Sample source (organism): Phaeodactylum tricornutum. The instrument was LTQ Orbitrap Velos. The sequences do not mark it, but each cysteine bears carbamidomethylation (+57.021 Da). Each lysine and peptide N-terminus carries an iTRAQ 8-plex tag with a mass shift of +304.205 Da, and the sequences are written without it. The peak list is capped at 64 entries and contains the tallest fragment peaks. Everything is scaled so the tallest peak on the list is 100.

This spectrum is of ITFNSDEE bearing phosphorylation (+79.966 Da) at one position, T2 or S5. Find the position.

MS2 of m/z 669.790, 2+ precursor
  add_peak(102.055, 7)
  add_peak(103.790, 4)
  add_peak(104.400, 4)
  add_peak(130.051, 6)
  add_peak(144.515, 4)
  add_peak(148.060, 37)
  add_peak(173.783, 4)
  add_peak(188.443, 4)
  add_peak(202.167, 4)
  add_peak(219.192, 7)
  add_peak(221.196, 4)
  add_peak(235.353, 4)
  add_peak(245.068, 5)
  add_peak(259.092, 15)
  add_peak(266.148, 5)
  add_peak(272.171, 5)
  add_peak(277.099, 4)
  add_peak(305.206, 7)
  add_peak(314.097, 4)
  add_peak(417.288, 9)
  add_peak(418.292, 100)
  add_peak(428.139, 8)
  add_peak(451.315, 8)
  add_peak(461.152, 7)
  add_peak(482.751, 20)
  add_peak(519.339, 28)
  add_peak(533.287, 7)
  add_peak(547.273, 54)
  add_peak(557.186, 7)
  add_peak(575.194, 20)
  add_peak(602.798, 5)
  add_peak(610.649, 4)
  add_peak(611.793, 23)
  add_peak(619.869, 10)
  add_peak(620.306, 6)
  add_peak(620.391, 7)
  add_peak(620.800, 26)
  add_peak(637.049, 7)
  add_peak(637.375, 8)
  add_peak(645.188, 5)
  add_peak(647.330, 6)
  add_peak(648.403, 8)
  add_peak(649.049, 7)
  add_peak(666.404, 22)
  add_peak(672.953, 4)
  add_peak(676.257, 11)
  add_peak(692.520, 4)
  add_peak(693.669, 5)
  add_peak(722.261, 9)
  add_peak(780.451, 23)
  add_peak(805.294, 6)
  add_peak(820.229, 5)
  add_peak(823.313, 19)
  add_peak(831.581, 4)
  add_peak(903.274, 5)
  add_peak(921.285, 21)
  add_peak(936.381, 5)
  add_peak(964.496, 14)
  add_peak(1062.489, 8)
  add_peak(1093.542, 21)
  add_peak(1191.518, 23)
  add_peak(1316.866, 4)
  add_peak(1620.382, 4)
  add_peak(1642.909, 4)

S5 is the site: ITFNS(ph)DEE. Putting the modification on S5 matches b2+ at 519.339, b3+ at 666.404 and b4+ at 780.451; putting it on T2 does not.

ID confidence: 99%
Fragment ions: b1+ 418.29, y1+ 148.06, b2+ 519.34, precursor-H3PO4++ 620.80, b7+ 1191.52, b4+ 780.45, b3+ 666.40, b7-H3PO4+ 1093.54, y7+ 921.29, y5-H3PO4+ 575.19, y7-H3PO4+ 823.31, y2-H2O+ 259.09, b6-H3PO4+ 964.50, y6-H3PO4+ 722.26, b3-H2O+ 648.40, b6+ 1062.49, y4-H3PO4+ 461.15, intact tag 305.21, E immonium 102.06, y1-H2O+ 130.05, y6+ 820.23, y7-H2O+ 903.27, y2+ 277.10